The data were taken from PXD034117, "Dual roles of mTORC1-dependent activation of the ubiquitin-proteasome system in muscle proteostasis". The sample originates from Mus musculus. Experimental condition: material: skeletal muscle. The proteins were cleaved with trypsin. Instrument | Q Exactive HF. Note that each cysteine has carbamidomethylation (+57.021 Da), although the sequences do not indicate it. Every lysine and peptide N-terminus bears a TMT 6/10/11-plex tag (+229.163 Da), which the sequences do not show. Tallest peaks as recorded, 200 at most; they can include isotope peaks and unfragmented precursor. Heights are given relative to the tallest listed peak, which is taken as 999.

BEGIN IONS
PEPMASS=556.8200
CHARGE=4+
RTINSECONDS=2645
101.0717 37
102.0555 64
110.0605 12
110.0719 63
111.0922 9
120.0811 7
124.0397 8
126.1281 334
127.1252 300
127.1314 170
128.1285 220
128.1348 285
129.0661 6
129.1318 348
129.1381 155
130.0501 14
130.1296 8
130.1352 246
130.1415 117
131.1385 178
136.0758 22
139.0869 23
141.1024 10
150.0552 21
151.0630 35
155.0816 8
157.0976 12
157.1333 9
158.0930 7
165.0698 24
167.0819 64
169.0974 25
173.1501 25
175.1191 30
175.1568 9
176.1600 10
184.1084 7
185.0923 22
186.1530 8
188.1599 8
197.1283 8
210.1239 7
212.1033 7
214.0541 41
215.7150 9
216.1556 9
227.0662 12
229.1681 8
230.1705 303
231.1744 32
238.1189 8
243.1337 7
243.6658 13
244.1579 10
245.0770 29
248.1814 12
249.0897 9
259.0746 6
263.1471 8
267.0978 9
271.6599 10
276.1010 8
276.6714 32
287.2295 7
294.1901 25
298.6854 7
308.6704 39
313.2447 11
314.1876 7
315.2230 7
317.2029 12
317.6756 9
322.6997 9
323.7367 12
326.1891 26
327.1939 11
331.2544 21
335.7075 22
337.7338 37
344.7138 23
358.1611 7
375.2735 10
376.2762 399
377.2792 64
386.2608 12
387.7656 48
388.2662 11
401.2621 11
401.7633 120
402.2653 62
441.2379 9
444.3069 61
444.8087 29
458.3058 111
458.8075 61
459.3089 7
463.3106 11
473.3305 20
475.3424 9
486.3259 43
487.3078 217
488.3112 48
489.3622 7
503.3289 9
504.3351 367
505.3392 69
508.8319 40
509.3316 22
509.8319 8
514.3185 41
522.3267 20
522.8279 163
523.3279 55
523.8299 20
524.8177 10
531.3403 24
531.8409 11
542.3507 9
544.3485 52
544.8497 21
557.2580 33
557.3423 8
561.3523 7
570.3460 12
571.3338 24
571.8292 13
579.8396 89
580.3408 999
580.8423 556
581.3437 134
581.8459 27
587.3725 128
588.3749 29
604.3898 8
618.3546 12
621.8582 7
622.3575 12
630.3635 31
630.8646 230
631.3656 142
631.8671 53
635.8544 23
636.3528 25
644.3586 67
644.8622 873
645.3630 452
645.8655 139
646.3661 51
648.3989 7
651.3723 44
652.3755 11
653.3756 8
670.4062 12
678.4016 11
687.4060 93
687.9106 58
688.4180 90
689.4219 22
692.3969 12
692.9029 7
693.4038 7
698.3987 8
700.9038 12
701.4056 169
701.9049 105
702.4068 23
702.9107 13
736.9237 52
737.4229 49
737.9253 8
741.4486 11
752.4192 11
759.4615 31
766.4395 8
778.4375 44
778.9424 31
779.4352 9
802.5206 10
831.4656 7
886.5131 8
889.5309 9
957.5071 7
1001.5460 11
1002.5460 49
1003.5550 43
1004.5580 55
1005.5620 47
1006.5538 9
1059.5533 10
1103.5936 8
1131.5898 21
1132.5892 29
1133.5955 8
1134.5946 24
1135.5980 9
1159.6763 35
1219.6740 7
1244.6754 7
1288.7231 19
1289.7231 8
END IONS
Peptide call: SKQLEDELATM(+15.99)QK
Conf.: very high
Other contenders: nothing close
Mods: oxidation on M11; Mass error: +5.4 ppm; Matched intensity: 77%; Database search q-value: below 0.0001; Protein: Tropomyosin alpha-3 chain (Tpm3, P21107); Precursor neutral mass: 2223.251 Da; Order not fixed by the main ion series: none
Fragment matches: imm(Q) at 101.0717, imm(E) at 102.0555, tag reporter at 126.1281, tag reporter at 127.1252, tag reporter at 127.1314, tag reporter at 128.1285, tag reporter at 128.1348, tag reporter at 129.1318, tag reporter at 129.1381, tag reporter at 130.1296, tag reporter at 130.1352, tag reporter at 130.1415, tag reporter at 131.1385, internal ED-H2O at 227.0662, tag ion at 230.1705, tag ion M+1 at 231.1744, internal LE at 243.1337, y2-NH3^2 at 244.1579, internal ED at 245.0770, internal TM(+15.99) at 249.0897, internal M(+15.99)Q at 276.1010, y3-CH4SO^2 at 294.1901, b1 at 317.2029, y3-NH3^2 at 317.6756, y3^2 at 326.1891, b2^2 at 337.7338, internal LED at 358.1611, y1 at 376.2762, y1 M+1 at 377.2792, b3^2 at 401.7633, b3^2 M+1 at 402.2653, b4^2 at 458.3058, b4^2 M+1 at 458.8075, b4^2 M+2 at 459.3089, y2-H2O at 486.3259, y2-NH3 at 487.3078, y2-NH3 M+1 at 488.3112, y2 at 504.3351, y2 M+1 at 505.3392, b5-NH3^2 at 514.3185, b5^2 at 522.8279, b5^2 M+1 at 523.3279, b5^2 M+2 at 523.8299, b6-H2O^2 at 571.3338, b6^2 at 580.3408, b6^2 M+1 at 580.8423, b6^2 M+2 at 581.3437, b6^2 M+3 at 581.8459, y3-CH4SO at 587.3725, y3-CH4SO M+1 at 588.3749, b7-H2O^2 at 635.8544, b7-NH3^2 at 636.3528, b7^2 at 644.8622, b7^2 M+1 at 645.3630, b7^2 M+2 at 645.8655, b7^2 M+3 at 646.3661, y3 at 651.3723, y3 M+1 at 652.3755, y3 M+2 at 653.3756, y4-CH4SO at 688.4180, y4-CH4SO M+1 at 689.4219, b8-H2O^2 at 692.3969, b8-H2O^2 M+1 at 692.9029, b8-H2O^2 M+2 at 693.4038, b8^2 at 701.4056, b8^2 M+1 at 701.9049, b8^2 M+2 at 702.4068, b8^2 M+3 at 702.9107, b9^2 at 736.9237, b9^2 M+1 at 737.4229, b9^2 M+2 at 737.9253, y4 at 752.4192, y5-CH4SO at 759.4615, b10-H2O^2 at 778.4375, b10-H2O^2 M+1 at 778.9424, b3 at 802.5206, b6 at 1159.6763, b7 at 1288.7231, b7 M+1 at 1289.7231